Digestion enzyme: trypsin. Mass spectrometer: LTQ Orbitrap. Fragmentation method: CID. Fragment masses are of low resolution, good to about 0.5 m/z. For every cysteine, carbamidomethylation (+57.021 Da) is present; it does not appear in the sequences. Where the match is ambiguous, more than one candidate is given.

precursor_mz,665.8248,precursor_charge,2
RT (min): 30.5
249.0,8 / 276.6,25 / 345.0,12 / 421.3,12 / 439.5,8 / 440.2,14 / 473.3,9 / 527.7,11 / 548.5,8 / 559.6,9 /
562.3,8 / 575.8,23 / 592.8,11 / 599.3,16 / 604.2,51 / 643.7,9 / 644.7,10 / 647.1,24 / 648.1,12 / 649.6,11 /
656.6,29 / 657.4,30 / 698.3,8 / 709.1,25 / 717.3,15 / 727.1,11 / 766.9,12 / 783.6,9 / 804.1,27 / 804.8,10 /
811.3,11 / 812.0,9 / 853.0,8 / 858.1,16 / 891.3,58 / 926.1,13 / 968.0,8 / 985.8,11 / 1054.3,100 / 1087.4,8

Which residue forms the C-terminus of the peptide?
Lysine [K].

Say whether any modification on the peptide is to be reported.
The answer is no.

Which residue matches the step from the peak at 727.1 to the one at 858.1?
A difference of 131.0 is observed; it matches methionine (M), residue mass 131.0.

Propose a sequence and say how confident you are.
FEYSSIMQTPK (very high)

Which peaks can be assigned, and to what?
[(249.0, "a2"), (345.0, "y3"), (440.2, "b3"), (473.3, "y4"), (527.7, "y9++"), (604.2, "y5"), (656.6, "p-H2O++"), (709.1, "b6-H2O"), (717.3, "y6"), (727.1, "b6"), (804.1, "y7"), (858.1, "b7"), (891.3, "y8"), (1054.3, "y9"), (1087.4, "b9")]

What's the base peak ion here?
The ion y9 accounts for m/z 1054.3: the last 9 residues (YSSIMQTPK), charge 1+.

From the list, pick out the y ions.
y3, y4, y5, y6, y7, y8 and y9.

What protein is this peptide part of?
Large ribosomal subunit protein uL5 (rplE, A0A2T5IP92), residues 20 to 30.